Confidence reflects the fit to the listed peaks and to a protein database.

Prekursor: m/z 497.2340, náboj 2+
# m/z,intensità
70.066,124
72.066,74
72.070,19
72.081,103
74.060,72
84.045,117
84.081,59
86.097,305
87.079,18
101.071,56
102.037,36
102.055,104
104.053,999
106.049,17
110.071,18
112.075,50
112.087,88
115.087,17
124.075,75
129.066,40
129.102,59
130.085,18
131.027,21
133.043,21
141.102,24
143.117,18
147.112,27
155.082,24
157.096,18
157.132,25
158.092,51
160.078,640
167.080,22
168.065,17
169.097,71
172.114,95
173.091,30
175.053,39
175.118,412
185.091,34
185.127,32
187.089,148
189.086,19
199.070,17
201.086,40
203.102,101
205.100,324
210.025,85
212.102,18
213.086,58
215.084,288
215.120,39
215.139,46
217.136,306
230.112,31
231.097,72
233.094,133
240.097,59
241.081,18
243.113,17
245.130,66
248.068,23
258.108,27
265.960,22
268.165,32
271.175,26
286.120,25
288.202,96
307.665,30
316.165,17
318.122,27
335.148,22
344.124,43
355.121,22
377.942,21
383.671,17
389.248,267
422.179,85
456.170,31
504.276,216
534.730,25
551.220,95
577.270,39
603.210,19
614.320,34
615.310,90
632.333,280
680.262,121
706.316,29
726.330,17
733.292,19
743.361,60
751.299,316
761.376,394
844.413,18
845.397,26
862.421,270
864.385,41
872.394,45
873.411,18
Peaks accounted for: 74.060 [Imm-T], 84.045 [Imm-E-H2O], 86.097 [Imm-L/I], 101.071 [Imm-Q], 102.055 [Imm-E], 104.053 [Imm-M], 112.087 [Imm-R-NH3], 158.092 [y1-NH3], 175.118 [y1], 203.102 [int TE-CO], 205.100 [a2], 213.086 [int TE-H2O], 215.084 [b2-H2O], 215.139 [int TI], 230.112 [int EQ-CO], 231.097 [int TE], 233.094 [b2], 240.097 [int EQ-H2O], 258.108 [int EQ], 271.175 [y2-NH3], 288.202 [y2], 307.665 [y5-H2O++], 344.124 [b3-H2O], 389.248 [y3], 504.276 [y4], 614.320 [y5-H2O], 615.310 [y5-NH3], 632.333 [y5], 743.361 [y6-H2O], 761.376 [y6], 844.413 [y7-H2O], 845.397 [y7-NH3], 862.421 [y7]
Shortlist:
#1 MTEQDTIR (secure, 99%)
Mods: none | Monoisotopic mass: 992.4597 Da | Error: -6.3 ppm | Matched intensity: 58% | Cleavages seen: 7 of 7 | Observed mass: 992.453 Da | Order not fixed by the main ion series: none

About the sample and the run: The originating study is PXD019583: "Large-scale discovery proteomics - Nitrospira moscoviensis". The sample was taken from Nitrospira moscoviensis. Recorded for this sample: run type: fraction series; strain: M-1; genome: NZ_CP011801.1; material: cells; medium: NOB mineral salts medium with nitrite; setting: membrane bioreactor, steady state; extract: soluble protein fraction, high pH reversed-phase fractionated; fraction: high pH fraction 1. The enzyme used for digestion was trypsin. The mass spectrometer was Q Exactive.